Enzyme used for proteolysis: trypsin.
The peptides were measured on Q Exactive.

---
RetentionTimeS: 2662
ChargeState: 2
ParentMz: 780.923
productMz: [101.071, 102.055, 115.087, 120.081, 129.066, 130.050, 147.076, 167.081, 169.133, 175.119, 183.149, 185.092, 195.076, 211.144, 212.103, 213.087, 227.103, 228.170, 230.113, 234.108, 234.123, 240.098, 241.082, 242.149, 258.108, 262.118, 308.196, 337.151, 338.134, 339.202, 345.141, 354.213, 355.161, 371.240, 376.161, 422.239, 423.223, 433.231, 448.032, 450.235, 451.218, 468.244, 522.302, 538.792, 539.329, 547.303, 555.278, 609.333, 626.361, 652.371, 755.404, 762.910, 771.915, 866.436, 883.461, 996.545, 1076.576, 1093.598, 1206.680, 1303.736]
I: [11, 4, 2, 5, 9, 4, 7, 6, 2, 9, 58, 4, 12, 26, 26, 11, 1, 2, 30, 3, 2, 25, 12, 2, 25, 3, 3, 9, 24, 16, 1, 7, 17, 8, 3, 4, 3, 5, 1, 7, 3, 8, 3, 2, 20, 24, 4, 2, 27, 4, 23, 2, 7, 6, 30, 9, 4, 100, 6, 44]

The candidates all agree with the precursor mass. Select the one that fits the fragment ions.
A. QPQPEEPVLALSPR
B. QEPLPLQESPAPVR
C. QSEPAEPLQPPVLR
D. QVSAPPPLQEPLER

The peptide is QEPLPLQESPAPVR (B).

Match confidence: firm, 99%
Assignments: 101.07: a1, 102.06: imm(E), 167.08: int(SP-18), 175.12: y1, 183.15: int(PL-28), 185.09: int(SP), 211.14: int(PL), 227.10: int(EP), 230.11: a2, 240.10: b2-18, 241.08: b2-17, 242.15: int(LQ), 258.11: b2, 308.20: int(PLP), 337.15: b3-18, 338.13: b3-17, 339.20: int(PLQ), 345.14: int(QES), 354.21: y3-17, 355.16: b3, 371.24: y3, 433.23: y8-18^2, 450.24: b4-18, 451.22: b4-17, 468.24: b4, 522.30: y5-17, 538.79: y10-17^2, 539.33: y5, 547.30: y10^2, 555.28: int(PLQES), 609.33: y6-17, 626.36: y6, 652.37: y12^2, 755.40: y7, 771.92: parent-18^2, 866.44: y8-17, 883.46: y8, 996.55: y9, 1076.58: y10-17, 1093.60: y10, 1206.68: y11, 1303.74: y12